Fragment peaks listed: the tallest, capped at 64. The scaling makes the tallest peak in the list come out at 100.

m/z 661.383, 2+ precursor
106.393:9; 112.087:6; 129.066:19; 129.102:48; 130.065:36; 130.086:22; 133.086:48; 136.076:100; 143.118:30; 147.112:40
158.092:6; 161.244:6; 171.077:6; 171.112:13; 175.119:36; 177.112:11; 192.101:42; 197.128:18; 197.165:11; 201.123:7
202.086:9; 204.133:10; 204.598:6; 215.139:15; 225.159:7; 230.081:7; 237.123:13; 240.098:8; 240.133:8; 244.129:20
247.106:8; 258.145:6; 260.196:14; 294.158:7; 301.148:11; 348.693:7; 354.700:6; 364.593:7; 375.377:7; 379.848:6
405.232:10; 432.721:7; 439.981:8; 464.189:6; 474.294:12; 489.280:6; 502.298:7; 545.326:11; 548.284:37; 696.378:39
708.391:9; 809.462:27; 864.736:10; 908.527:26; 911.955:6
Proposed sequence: GISGVVIGHVVER (confidence 99%)
Chemical formula: C58H100N18O17 | Calculated monoisotopic mass: 1320.7514 Da | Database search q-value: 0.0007 | Source protein: Phenylalanine--tRNA ligase beta subunit (pheT, A0A0B6B011) | Precursor neutral mass: 1320.751 Da | Order taken from the database: G1-I2, G4-V5, G8-H9, V10-E12
Fragment ions:
106.393:9 ?; 112.087:6 R-NH3 immonium; 129.066:19 ?; 129.102:48 ?; 130.065:36 ?; 130.086:22 ?; 133.086:48 ?; 136.076:100 ?; 143.118:30 a2; 147.112:40 ?
158.092:6 y1-NH3; 161.244:6 ?; 171.077:6 ?; 171.112:13 b2; 175.119:36 y1; 177.112:11 ?; 192.101:42 ?; 197.128:18 ?; 197.165:11 ?; 201.123:7 ?
202.086:9 ?; 204.133:10 ?; 204.598:6 ?; 215.139:15 ?; 225.159:7 ?; 230.081:7 ?; 237.123:13 ?; 240.098:8 ?; 240.133:8 b3-H2O; 244.129:20 internal SGV
247.106:8 ?; 258.145:6 b3; 260.196:14 ?; 294.158:7 internal GHV; 301.148:11 ?; 348.693:7 y6^2+; 354.700:6 ?; 364.593:7 ?; 375.377:7 ?; 379.848:6 ?
405.232:10 y7^2+; 432.721:7 ?; 439.981:8 ?; 464.189:6 ?; 474.294:12 ?; 489.280:6 ?; 502.298:7 y4; 545.326:11 ?; 548.284:37 ?; 696.378:39 y6
708.391:9 ?; 809.462:27 y7; 864.736:10 ?; 908.527:26 y8; 911.955:6 ?

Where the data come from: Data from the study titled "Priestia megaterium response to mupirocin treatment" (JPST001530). Species sampled: Priestia megaterium NBRC 15308 = ATCC 14581. Sample conditions: strain: NBRC 15308 (ATCC 14581). Digest: trypsin. Spectrometer: Q Exactive.